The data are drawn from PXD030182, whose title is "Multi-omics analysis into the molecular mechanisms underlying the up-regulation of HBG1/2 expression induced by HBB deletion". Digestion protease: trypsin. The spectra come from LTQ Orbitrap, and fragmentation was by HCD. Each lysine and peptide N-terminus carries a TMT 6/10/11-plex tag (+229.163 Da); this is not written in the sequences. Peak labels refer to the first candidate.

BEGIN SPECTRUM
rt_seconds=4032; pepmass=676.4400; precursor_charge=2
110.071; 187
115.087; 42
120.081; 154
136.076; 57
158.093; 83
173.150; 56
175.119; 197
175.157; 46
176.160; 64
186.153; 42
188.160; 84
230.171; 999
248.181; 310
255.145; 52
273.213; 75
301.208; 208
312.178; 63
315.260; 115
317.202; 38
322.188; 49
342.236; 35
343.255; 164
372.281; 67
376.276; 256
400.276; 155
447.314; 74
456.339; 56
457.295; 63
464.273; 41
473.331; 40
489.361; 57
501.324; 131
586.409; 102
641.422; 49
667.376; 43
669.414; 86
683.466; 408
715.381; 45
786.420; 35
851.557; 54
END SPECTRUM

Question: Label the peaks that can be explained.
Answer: 376.276: y1 +K; 489.361: y2 +I; 586.409: y3 +P; 683.466: y4 +P; 342.236: y4^2; 851.557: y6 +PA; 301.208: b1 +A; 400.276: b2 +V; 501.324: b3 +T; 669.414: b5 +PA; 273.213: a1; 372.281: a2; 473.331: a3; 641.422: a5; 230.171: tag ion

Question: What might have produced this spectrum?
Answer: AVTPAPPIK
Probability: 0.99